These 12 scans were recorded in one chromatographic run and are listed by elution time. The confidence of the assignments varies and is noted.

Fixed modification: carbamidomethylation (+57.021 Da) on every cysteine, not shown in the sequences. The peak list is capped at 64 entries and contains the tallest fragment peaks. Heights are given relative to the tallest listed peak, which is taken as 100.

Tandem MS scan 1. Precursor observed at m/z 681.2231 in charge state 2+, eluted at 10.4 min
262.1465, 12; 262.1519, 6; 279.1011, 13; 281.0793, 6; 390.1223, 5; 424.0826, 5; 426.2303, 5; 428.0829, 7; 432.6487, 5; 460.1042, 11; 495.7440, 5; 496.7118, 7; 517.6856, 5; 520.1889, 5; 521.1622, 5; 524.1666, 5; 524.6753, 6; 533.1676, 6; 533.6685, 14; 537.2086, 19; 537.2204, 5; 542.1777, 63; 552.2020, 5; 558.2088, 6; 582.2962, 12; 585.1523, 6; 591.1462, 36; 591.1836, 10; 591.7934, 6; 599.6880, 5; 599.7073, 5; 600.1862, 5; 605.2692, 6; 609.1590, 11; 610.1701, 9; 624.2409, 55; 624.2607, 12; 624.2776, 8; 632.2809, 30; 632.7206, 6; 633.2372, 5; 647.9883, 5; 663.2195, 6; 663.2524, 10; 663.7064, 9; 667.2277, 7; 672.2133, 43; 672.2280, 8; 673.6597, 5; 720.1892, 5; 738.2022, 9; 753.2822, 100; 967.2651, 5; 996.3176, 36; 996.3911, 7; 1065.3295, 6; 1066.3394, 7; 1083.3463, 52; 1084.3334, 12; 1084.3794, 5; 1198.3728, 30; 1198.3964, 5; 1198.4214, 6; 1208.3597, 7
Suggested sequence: YDSY[Phospho]ESCDSR
Conf.: confident, 99%
Monoisotopic mass: 1360.4279 Da | Intensity explained: 62% | Bond coverage: 7 of 9 | Protein: A-kinase anchor protein 8-like (AKAP8L, Q9ULX6) | Measured neutral mass: 1360.432 Da | Order not fixed by the main ion series: C7-D8, S9-R10
Peak identities: 262.1519 y2 | 537.2086 y4 | 624.2409 y5 | 753.2822 y6 | 996.3176 y7 | 1083.3463 y8 | 542.1777 y8^2 | 1198.3728 y9 | 599.6880 y9^2 | 279.1011 b2 | 609.1590 b4 | 738.2022 b5 | 1065.3295 y8-H2O | 533.1676 y8-H2O^2 | 533.6685 y8-NH3^2 | 591.1462 b4-H2O | 720.1892 b5-H2O | 672.2133 precursor-H2O^2 | 600.1862 y9^2 M+1 | 1066.3394 y8-H2O M+1

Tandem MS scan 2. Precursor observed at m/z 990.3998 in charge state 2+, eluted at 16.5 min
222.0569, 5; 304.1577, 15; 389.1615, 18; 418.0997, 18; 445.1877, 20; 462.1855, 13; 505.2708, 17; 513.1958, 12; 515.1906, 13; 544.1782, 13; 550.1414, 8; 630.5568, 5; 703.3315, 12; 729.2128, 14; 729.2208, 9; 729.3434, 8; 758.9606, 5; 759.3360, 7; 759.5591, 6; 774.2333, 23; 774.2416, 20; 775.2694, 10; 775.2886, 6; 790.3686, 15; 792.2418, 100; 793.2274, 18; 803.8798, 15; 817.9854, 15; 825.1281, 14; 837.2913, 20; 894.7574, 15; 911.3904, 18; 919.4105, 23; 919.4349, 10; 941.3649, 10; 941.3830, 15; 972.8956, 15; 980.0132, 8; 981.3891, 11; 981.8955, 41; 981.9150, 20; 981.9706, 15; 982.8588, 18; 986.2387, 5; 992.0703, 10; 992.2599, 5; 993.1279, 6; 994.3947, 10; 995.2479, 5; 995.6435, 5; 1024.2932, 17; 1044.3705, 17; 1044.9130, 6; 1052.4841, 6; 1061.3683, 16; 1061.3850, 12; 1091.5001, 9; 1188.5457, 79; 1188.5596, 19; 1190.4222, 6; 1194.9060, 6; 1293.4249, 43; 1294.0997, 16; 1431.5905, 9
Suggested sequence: ASSESSY[Phospho]PTAESQAEAER
Conf.: probable, 90%
Monoisotopic mass: 1978.7793 Da | Intensity explained: 39% | Bond coverage: 8 of 17 | Protein: mRNA export factor GLE1 (GLE1, Q53GS7) | Measured neutral mass: 1978.785 Da | Order not fixed by the main ion series: A1-S5, T9-A10, Q13-A16, E17-R18
Peak identities: 304.1577 y2 | 703.3315 y6 | 790.3686 y7 | 919.4105 y8 | 1091.5001 y10 | 1188.5457 y11 | 1431.5905 y12 | 462.1855 b5 | 792.2418 b7 | 1061.3850 b10 | 1190.4222 b11 | 774.2333 b7-H2O | 981.3891 precursor-H2O^2 | 981.8955 precursor-NH3^2 | 418.0997 internal SSY[Phospho]

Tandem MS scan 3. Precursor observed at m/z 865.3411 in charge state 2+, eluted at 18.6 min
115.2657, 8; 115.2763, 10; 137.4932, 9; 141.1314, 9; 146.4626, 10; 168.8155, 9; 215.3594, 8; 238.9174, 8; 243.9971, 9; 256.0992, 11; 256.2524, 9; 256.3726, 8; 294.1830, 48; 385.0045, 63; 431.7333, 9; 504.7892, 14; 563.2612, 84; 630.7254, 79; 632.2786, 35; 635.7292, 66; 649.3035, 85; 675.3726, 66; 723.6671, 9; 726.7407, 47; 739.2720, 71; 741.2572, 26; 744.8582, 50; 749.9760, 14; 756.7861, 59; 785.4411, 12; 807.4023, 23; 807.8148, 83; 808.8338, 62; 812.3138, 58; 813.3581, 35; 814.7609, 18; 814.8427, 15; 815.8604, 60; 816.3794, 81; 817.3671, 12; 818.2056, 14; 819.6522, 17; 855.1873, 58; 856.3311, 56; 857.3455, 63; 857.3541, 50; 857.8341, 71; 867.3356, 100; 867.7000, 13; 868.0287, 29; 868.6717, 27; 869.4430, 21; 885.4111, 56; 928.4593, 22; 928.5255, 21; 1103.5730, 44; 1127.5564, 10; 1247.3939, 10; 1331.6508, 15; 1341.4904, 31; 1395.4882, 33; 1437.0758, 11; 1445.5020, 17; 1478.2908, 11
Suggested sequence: S[Phospho]PAKVS[Phospho]DGGSSSTDFK
Conf.: likely, 80%
Measured neutral mass: 1728.668 Da
Peak identities: 294.1830 y2 | 885.4111 y9 | 563.2612 b5 | 632.2786 b6-H3PO4 | 856.3311 precursor-H2O^2

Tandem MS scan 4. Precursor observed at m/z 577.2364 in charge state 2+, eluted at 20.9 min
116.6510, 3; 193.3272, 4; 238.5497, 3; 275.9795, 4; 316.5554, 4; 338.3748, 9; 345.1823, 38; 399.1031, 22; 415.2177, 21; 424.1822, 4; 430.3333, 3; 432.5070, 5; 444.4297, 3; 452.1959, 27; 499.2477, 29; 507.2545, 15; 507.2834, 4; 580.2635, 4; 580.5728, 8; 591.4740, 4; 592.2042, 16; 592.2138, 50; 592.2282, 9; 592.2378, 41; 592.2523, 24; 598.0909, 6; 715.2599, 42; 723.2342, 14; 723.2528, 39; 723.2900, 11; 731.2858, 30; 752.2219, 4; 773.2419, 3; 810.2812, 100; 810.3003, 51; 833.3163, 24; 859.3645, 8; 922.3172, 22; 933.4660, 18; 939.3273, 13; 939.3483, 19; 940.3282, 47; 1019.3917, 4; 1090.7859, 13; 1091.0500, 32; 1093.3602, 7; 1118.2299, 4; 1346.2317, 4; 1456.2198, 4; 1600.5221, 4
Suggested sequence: TLESMSSY[Phospho]R
Conf.: probable, 90%
Monoisotopic mass: 1152.4522 Da | Intensity explained: 26% | Bond coverage: 4 of 8 | Protein: Bromodomain adjacent to zinc finger domain protein 2A (BAZ2A, Q9UIF9) | Measured neutral mass: 1152.458 Da | Order not fixed by the main ion series: T1-L2, S6-R9
Peak identities: 592.2138 y4 | 723.2528 y5 | 810.2812 y6 | 939.3273 y7 | 922.3172 y7-NH3

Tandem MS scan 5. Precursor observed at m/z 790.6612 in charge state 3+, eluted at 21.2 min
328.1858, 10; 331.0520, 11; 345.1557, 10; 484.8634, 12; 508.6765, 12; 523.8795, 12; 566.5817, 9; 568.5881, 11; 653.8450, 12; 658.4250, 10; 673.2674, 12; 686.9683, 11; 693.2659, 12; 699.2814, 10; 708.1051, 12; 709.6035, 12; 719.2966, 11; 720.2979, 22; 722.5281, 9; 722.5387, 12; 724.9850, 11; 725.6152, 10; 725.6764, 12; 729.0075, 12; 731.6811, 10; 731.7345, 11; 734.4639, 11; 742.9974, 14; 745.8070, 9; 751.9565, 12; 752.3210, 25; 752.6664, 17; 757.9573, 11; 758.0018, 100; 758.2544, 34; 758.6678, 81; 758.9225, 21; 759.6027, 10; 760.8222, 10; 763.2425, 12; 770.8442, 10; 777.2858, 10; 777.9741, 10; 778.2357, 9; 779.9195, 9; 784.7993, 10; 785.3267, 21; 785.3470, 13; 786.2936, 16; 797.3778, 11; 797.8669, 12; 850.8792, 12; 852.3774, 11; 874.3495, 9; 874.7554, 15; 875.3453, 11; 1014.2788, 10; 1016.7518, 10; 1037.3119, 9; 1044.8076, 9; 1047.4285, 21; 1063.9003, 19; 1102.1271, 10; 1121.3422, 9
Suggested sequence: DVLLS[Phospho]S[Phospho]SSRTDDHHGTEEPK
Conf.: unlikely, 15%
Not ruled out: DVLLS[Phospho]SSS[Phospho]RTDDHHGTEEPK (unlikely, 10%); DVLLS[Phospho]SS[Phospho]SRTDDHHGTEEPK (unlikely, 5%); DVLLSS[Phospho]S[Phospho]SRTDDHHGTEEPK (unlikely, 5%)
Same sequence; the site is what is uncertain.
Measured neutral mass: 2368.962 Da
Peak identities, assuming the first: 797.3778 y7 | 719.2966 y18^3 | 752.3210 y19^3 | 328.1858 b3 | 1063.9003 b18^2 | 875.3453 b15-H2O^2 | 758.0018 precursor-H3PO4^3

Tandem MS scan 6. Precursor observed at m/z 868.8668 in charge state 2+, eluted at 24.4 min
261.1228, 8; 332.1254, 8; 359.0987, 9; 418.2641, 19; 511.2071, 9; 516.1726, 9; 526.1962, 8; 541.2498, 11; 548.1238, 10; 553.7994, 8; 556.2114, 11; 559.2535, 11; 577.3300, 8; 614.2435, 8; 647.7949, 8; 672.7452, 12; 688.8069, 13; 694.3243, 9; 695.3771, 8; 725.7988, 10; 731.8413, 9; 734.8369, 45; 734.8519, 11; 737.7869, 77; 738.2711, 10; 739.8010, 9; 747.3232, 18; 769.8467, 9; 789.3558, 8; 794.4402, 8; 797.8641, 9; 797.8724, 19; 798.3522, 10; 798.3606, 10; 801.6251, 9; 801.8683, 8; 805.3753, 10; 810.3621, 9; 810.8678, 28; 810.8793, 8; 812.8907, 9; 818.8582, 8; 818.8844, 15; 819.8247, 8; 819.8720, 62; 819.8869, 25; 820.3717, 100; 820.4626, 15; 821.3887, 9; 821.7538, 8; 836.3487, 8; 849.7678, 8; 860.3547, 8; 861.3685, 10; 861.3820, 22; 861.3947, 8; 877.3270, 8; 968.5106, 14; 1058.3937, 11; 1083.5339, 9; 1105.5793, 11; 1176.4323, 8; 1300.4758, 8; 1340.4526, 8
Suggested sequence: TS[Phospho]PCQDSSVNYGITK
Conf.: likely, 80%
Not ruled out: T[Phospho]SPCQDSSVNYGITK (unlikely, 10%)
Same sequence; the site is what is uncertain.
Protein: ALX homeobox protein 1 (ALX1, Q15699) | Measured neutral mass: 1735.719 Da
Peak identities, assuming the first: 418.2641 y4 | 695.3771 y6 | 794.4402 y7 | 968.5106 y9 | 1083.5339 y10 | 734.8369 y13^2 | 556.2114 b5-H3PO4 | 819.8720 precursor-H3PO4^2 | 860.3547 precursor-NH3^2 | 820.3717 precursor-H3PO4^2 M+1

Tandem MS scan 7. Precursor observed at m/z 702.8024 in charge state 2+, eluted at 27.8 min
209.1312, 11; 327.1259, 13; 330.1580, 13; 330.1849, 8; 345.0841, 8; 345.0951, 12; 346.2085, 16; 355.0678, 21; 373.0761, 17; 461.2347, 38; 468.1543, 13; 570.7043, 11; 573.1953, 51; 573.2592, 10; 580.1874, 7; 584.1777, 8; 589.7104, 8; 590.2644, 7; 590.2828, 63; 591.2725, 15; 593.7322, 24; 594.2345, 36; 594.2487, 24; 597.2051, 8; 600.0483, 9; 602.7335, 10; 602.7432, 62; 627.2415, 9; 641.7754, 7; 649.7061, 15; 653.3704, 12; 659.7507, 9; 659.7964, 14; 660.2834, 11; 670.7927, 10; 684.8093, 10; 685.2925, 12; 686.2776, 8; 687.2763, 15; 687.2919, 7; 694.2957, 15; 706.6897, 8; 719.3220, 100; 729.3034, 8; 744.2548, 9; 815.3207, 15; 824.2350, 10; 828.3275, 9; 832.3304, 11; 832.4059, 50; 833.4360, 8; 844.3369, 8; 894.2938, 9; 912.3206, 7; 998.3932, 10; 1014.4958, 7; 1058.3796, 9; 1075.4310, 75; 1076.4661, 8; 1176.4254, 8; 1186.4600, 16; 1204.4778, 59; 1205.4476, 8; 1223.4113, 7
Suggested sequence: SIEY[Phospho]LEEDAQK
Conf.: confident, 99%
Monoisotopic mass: 1403.5858 Da | Intensity explained: 54% | Bond coverage: 7 of 10 | Protein: E1A-binding protein p400 (EP400, Q96L91) | Measured neutral mass: 1403.590 Da | Order not fixed by the main ion series: S1-I2, A9-K11
Peak identities: 346.2085 y3 | 461.2347 y4 | 590.2828 y5 | 719.3220 y6 | 832.4059 y7 | 1075.4310 y8 | 1204.4778 y9 | 602.7432 y9^2 | 573.1953 b4 | 686.2776 b5 | 815.3207 b6 | 1186.4600 y9-H2O | 593.7322 y9-H2O^2 | 594.2345 y9-NH3^2

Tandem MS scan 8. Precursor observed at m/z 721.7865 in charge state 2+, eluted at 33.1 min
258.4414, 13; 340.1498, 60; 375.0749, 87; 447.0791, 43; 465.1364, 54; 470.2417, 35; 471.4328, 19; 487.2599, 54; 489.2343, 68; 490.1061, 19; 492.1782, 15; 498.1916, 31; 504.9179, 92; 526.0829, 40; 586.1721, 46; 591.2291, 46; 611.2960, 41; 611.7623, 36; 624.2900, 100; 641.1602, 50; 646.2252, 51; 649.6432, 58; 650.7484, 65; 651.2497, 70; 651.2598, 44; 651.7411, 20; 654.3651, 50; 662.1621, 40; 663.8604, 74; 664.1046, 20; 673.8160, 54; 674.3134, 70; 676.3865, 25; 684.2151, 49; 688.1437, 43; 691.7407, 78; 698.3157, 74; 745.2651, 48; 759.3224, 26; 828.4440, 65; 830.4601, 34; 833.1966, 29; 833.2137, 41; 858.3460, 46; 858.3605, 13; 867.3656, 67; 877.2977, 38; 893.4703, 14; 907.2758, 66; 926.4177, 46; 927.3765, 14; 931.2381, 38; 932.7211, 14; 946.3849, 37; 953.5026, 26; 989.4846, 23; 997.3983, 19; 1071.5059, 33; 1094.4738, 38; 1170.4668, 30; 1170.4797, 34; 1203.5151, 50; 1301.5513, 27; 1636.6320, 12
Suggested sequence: AAMY[Phospho]DIISS[Phospho]PSK
Conf.: likely, 75%
Not ruled out: AAMY[Phospho]DIISSPS[Phospho]K (unlikely, 15%)
Same sequence; the site is what is uncertain.
Protein: Nipped-B-like protein (NIPBL, Q6KC79) | Measured neutral mass: 1441.558 Da
Peak identities, assuming the first: 498.1916 y4 | 698.3157 y6 | 926.4177 y8 | 650.7484 y10^2 | 745.2651 b6 | 858.3460 b7 | 487.2599 y5-H3PO4 | 828.4440 y8-H3PO4 | 927.3765 b8-H2O | 651.2497 y10^2 M+1

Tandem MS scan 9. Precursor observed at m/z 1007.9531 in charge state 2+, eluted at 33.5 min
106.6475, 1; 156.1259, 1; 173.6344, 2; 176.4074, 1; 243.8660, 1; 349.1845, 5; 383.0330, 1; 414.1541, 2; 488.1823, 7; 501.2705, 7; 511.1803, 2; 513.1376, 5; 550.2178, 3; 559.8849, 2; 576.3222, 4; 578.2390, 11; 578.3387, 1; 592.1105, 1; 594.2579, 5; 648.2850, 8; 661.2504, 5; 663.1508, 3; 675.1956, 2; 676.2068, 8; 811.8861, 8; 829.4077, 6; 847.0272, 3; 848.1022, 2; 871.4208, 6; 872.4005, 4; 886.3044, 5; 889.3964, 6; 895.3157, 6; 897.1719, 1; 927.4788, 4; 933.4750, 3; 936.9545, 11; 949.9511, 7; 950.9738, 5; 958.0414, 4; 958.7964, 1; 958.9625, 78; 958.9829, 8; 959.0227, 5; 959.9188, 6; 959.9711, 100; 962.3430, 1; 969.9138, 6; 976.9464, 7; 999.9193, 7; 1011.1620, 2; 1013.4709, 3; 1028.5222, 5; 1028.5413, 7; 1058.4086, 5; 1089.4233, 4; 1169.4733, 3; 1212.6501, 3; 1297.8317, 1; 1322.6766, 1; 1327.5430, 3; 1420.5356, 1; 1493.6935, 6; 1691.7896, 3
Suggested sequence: TSQDY[Phospho]QALTVHDNLAMK
Conf.: possible, 50%
Not ruled out: T[Phospho]SQDYQALTVHDNLAMK (unlikely, 35%)
Same sequence; the site is what is uncertain.
Protein: Condensin complex subunit 3 (NCAPG, Q9BPX3) | Measured neutral mass: 2013.892 Da
Peak identities, assuming the first: 576.3222 y5 | 927.4788 y8 | 1028.5222 y9 | 1212.6501 y11 | 675.1956 b5 | 1322.6766 y12-H2O | 1169.4733 b10-H2O | 958.9625 precursor-H3PO4^2

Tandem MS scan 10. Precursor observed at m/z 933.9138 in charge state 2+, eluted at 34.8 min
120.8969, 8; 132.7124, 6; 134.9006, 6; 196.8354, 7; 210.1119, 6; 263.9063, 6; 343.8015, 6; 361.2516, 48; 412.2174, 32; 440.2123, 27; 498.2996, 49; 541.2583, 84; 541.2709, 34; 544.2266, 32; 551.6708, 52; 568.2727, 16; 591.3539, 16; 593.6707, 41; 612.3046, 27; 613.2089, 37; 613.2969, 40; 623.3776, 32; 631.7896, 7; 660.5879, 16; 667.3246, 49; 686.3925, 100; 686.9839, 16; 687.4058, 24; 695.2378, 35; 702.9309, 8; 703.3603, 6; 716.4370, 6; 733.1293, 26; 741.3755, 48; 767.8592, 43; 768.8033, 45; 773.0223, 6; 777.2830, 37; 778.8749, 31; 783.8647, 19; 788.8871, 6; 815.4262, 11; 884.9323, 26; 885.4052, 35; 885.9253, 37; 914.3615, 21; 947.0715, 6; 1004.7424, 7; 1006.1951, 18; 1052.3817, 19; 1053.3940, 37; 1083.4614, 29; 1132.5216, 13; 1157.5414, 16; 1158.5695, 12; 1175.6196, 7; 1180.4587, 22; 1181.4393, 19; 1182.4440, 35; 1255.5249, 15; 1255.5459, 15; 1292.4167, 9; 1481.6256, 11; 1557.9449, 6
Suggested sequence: DPGGITAGS[Phospho]TDEPPMLTK
Conf.: possible, 55%
Not ruled out: DPGGITAGST[Phospho]DEPPMLTK (unlikely, 30%)
Same sequence; the site is what is uncertain.
Protein: B-cell CLL/lymphoma 7 protein family member C (BCL7C, Q8WUZ0) | Measured neutral mass: 1865.813 Da
Peak identities, assuming the first: 361.2516 y3 | 686.3925 y6 | 815.4262 y7 | 1255.5249 y11 | 440.2123 b5 | 541.2583 b6 | 612.3046 b7 | 1052.3817 b11 | 1181.4393 b12 | 1157.5414 y11-H3PO4 | 778.8749 y16-H3PO4^2 | 1083.4614 b12-H3PO4 | 412.2174 a5 | 884.9323 precursor-H3PO4^2

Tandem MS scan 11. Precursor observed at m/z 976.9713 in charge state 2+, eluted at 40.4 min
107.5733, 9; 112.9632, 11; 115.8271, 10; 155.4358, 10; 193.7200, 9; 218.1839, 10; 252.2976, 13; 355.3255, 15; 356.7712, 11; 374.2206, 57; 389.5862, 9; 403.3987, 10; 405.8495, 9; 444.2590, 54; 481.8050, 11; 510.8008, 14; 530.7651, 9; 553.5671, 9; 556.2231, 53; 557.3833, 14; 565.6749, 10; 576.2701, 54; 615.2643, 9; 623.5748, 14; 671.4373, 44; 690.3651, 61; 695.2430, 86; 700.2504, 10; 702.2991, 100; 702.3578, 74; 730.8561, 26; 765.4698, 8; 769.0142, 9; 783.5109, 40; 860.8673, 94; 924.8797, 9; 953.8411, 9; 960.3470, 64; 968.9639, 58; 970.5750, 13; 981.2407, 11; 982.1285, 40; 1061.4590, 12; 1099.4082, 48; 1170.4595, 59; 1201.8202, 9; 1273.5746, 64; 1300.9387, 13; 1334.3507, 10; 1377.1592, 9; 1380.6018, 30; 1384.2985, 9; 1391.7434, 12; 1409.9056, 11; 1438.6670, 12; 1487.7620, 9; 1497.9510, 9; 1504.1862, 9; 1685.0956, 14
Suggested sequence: IEESDQGPY[Phospho]AIILAPTR
Conf.: probable, 85%
Monoisotopic mass: 1951.9292 Da | Intensity explained: 27% | Bond coverage: 5 of 16 | Protein: Probable ATP-dependent RNA helicase DDX23 (DDX23, Q9BUQ8) | Measured neutral mass: 1951.928 Da | Order not fixed by the main ion series: I1-D5, G7-Y9, A14-R17
Peak identities: 444.2590 y4 | 783.5109 y7 | 690.3651 y12^2 | 702.2991 b6 | 1099.4082 b9 | 1170.4595 b10 | 556.2231 b5-H2O

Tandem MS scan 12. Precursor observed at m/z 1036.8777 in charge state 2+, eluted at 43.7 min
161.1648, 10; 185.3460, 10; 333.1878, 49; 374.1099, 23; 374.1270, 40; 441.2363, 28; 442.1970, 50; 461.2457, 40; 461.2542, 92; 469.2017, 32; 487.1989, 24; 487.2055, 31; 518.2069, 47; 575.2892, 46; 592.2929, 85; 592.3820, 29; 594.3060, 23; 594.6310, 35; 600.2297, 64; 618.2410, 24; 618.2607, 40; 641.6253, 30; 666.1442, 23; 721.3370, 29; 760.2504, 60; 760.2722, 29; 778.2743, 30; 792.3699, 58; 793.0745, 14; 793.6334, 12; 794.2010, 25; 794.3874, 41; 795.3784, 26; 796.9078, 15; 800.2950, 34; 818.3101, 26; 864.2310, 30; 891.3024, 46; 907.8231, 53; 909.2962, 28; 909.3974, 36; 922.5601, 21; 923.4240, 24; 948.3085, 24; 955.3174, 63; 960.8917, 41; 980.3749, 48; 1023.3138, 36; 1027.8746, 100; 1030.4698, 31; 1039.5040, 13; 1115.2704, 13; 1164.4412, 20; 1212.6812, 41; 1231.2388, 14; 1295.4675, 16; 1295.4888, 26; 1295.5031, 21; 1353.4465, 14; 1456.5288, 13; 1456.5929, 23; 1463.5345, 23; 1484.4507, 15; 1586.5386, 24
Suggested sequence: EEDIMCMY[Phospho]EAEMQWK
Conf.: confident, 99%
Monoisotopic mass: 2071.7437 Da | Intensity explained: 38% | Bond coverage: 10 of 14 | Protein: NADH dehydrogenase [ubiquinone] 1 beta subcomplex subunit 10 (NDUFB10, O96000) | Measured neutral mass: 2071.741 Da | Order not fixed by the main ion series: D3-I4, Y8-E9, W14-K15
Peak identities: 333.1878 y2 | 461.2542 y3 | 592.2929 y4 | 721.3370 y5 | 792.3699 y6 | 1164.4412 y8 | 1295.4888 y9 | 1586.5386 y11 | 907.8231 y13^2 | 487.2055 b4 | 618.2410 b5 | 778.2743 b6 | 469.2017 b4-H2O | 600.2297 b5-H2O | 760.2722 b6-H2O | 891.3024 b7-H2O | 1027.8746 precursor-H2O^2 | 666.1442 internal MCMY[Phospho]

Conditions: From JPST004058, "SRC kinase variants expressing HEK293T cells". The sample is from Homo sapiens. Lysate digested with EasyPep Mini kit; phosphopeptides enriched with High-Select TiO2 kit; LC-MS/MS. Sample conditions: strain: HEK293T; material: cell lysate; extract: TiO2 phosphopeptide enrichment. The digest was prepared with trypsin.